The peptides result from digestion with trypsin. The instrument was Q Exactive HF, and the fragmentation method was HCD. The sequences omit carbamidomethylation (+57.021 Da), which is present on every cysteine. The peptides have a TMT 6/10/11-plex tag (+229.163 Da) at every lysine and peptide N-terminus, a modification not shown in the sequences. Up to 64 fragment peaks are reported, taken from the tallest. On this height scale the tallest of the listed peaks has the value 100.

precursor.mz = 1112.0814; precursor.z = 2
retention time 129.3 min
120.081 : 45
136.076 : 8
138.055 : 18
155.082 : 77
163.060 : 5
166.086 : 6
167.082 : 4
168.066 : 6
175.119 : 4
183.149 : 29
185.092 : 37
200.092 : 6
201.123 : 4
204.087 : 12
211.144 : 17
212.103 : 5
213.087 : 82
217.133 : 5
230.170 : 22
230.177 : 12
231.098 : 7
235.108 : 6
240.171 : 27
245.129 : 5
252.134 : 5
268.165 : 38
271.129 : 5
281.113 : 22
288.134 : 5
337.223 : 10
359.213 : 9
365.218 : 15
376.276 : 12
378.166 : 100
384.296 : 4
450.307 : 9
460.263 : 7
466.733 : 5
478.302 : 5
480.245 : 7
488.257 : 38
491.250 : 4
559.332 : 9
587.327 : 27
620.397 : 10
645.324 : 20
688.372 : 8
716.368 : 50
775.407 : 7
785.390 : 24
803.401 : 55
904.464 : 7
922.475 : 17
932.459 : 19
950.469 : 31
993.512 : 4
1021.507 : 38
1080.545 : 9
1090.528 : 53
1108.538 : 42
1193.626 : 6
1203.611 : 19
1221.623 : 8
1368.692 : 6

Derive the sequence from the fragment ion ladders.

Precursor at m/z 1112.0814 and 2+, hence neutral mass 2222.148 Da.

For the y series, read from the C-terminus and start from water plus a proton (19.018):
y1 166.086: +147.068 = F
y2 281.113: +115.027 = D
y3 378.166: +97.053 = P
y4 491.250: +113.084 = L/I
y6 645.324: +154.074 = a gap that may be G + P (this step gives no order)
Taking the last y ion from MH+ leaves 1577.83 = an unread stretch

b ladder as read from the N-terminus, with a proton (1.007) as the base:
b1 359.213: +358.206 = E with the terminal +229.16
b2 488.257: +129.044 = E
b3 587.327: +99.070 = V
b4 716.368: +129.041 = E
b5 803.401: +87.033 = S
b6 950.469: +147.068 = F
b7 1021.507: +71.038 = A
b8 1108.538: +87.031 = S
b9 1221.623: +113.085 = L/I
b10 1368.692: +147.069 = F

Joining the ladders at b 1368.692 and y 645.324: 210.15 = a gap that may be L/I + P (this step gives no order)

That gives EEVESFASLF(210.15 Da)(154.074 Da)LPDF; these steps do not settle the rest. L = Leu or Ile.

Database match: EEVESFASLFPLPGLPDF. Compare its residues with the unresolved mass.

210.15: PL, 210.137 by calculation
154.074: PG, 154.074 by calculation
Total: 2222.135 Da calculated, 2222.148 Da from the precursor.

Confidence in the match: 99%
Interpreted peaks: y1 (166.09), y2 (281.11), y3 (378.17), y4 (491.25), y6 (645.32), b1 (359.21), b2 (488.26), b3 (587.33), b4 (716.37), b5 (803.40), b6 (950.47), b7 (1021.51), b8 (1108.54), b9 (1221.62), b10 (1368.69), b5-H2O (785.39), b6-H2O (932.46), b8-H2O (1090.53), b9-H2O (1203.61), a2 (460.26), a3 (559.33), a4 (688.37), a5 (775.41), a6 (922.48), a7 (993.51), a8 (1080.55), a9 (1193.63), int PG (155.08), int PL-CO (183.15), int PD-CO (185.09), int SL (201.12), int PL (211.14), int PD (213.09), int FP-CO (217.13), int SF (235.11), int FP (245.13), int LPG (268.17), int PLPG (365.22), int PLPGL (478.30), int PGLPD (480.25), F immonium (120.08), cleaved tag (230.17)